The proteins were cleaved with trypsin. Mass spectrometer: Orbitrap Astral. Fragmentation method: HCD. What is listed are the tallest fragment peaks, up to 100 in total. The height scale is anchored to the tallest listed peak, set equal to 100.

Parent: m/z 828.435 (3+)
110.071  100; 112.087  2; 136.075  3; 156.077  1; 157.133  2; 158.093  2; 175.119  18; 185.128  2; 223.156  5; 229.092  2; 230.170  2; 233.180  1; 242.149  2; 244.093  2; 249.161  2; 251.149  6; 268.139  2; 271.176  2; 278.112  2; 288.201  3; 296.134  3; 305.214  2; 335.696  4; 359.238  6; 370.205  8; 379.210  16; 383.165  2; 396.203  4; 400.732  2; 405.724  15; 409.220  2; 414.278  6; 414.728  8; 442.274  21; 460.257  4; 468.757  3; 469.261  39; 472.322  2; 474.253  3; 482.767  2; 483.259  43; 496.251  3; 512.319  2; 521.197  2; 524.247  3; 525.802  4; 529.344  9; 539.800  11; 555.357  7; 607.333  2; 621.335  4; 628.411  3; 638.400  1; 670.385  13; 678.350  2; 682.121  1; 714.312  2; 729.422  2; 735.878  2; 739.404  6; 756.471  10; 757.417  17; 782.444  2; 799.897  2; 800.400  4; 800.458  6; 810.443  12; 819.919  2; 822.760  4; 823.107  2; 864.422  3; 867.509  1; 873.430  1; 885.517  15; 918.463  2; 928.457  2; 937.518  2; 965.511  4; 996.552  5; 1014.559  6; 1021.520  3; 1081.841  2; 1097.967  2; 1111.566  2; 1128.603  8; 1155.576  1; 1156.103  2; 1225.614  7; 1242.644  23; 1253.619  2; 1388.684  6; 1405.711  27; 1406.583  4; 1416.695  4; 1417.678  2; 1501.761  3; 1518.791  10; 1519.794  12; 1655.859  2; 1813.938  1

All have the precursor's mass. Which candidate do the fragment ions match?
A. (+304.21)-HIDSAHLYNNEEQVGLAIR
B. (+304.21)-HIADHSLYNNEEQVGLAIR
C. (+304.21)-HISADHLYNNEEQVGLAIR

Result: A, (+304.21)-HIDSAHLYNNEEQVGLAIR.

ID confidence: 99%
Fragment assignments: 175.119: y1; 288.201: y2; 359.238: y3; 472.322: y4; 529.344: y5; 628.411: y6; 756.471: y7; 885.517: y8; 1014.559: y9; 1128.603: y10; 1242.644: y11; 1405.711: y12; 1518.791: y13; 1655.859: y14; 1813.938: y16; 1021.520: y18++; 442.274: b1; 555.357: b2; 670.385: b3; 335.696: b3++; 757.417: b4; 379.210: b4++; 414.728: b5++; 965.511: b6; 483.259: b6++; 539.800: b7++; 621.335: b8++; 678.350: b9++; 799.897: b11++; 864.422: b12++; 928.457: b13++; 158.093: y1-NH3; 271.176: y2-NH3; 512.319: y5-NH3; 867.509: y8-H2O; 996.552: y9-H2O; 1111.566: y10-NH3; 1225.614: y11-NH3; 1388.684: y12-NH3; 1501.761: y13-NH3; 819.919: y14-NH3++; 739.404: b4-H2O; 370.205: b4-H2O++; 810.443: b5-H2O; 405.724: b5-H2O++; 474.253: b6-H2O++; 414.278: a1; 729.422: a4; 937.518: a6; 822.760: prec-NH3+++; 157.133: internal LA-CO; 185.128: internal LA; 223.156: internal HL-CO; 229.092: internal NN; 242.149: internal GLA; 244.093: internal NE; 251.149: internal HL; 278.112: internal YN; 296.134: internal SAH; 409.220: internal SAHL; 521.197: internal YNNE; 110.071: immonium H; 112.087: immonium R-NH3; 136.075: immonium Y; 305.214: intact tag; 800.400: b11++ 13C; 1519.794: y13 13C